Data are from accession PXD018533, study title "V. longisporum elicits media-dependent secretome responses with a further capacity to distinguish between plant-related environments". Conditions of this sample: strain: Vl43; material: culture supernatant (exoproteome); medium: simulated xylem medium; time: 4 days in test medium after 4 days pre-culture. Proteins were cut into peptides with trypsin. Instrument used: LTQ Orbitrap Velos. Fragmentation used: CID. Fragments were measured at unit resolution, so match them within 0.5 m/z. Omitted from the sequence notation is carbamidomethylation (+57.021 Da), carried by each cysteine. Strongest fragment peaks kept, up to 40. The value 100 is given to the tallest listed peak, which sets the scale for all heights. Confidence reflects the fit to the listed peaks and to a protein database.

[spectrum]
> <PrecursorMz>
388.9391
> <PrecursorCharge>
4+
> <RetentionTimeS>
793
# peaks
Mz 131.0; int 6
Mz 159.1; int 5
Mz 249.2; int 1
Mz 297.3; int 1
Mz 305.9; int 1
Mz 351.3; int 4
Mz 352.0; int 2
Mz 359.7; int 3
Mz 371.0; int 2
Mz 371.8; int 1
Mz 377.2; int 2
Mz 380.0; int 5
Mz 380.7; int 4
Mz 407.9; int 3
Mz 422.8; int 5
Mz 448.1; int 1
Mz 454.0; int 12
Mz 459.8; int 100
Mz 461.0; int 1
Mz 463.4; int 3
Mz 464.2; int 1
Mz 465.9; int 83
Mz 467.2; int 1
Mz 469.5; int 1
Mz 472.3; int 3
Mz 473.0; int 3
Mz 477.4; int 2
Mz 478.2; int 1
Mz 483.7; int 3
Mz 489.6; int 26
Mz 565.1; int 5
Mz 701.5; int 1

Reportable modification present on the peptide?
No modification to report.

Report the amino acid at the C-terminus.
That is lysine (K).

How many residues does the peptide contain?
Number of residues: 14.

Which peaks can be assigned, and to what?
a2+ (131.0), b2+ (159.1), y6++ (351.3), y10+++ (377.2), y7++ (407.9), y11+++ (422.8), a5+ (454.0), y12-H2O+++ (459.8), y8-H2O++ (463.4), y12+++ (465.9), y8++ (472.3), y13+++ (489.6), y10++ (565.1)

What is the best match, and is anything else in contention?
SAEHGQEISHQTTK (prob. 99%)

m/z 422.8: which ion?
For m/z 422.8, the assignment is y11+++: the last 11 residues (HGQEISHQTTK), charge 3+.